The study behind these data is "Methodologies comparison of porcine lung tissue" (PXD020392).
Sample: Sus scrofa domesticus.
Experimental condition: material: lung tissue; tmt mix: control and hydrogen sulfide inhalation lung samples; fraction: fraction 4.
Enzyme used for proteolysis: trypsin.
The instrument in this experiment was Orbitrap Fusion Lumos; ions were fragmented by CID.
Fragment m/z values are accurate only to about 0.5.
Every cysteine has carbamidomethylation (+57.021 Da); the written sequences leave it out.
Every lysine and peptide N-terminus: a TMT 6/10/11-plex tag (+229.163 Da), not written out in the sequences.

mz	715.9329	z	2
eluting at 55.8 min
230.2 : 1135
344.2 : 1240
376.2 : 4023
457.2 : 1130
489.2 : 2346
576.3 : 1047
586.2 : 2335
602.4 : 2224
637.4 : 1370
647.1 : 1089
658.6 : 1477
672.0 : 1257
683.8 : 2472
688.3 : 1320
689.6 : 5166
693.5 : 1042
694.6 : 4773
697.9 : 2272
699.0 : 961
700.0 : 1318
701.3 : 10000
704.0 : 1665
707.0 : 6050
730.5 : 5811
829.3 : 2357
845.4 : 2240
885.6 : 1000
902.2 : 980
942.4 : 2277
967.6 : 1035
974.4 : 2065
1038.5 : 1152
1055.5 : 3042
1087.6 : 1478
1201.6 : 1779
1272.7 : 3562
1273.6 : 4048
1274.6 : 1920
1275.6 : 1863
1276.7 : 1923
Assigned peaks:
m/z 701.3: b4+
m/z 707.0: precursor-H2O++
m/z 730.5: y4+
m/z 376.2: y1+
m/z 1055.5: b7+
m/z 829.3: b5+
m/z 489.2: y2+
m/z 586.2: b3+
m/z 942.4: b6+
m/z 845.4: y5+
m/z 602.4: y3+
m/z 974.4: y6+
m/z 1087.6: y7+
m/z 344.2: b1+
m/z 1038.5: b7-NH3+
m/z 457.2: b2+
Top candidate: NLEDQLLK (confident, 99%)
Calculated mass: 1429.8546 Da
Error: -2.4 ppm
Backbone bonds with an ion: 7 of 7
Observed mass: 1429.851 Da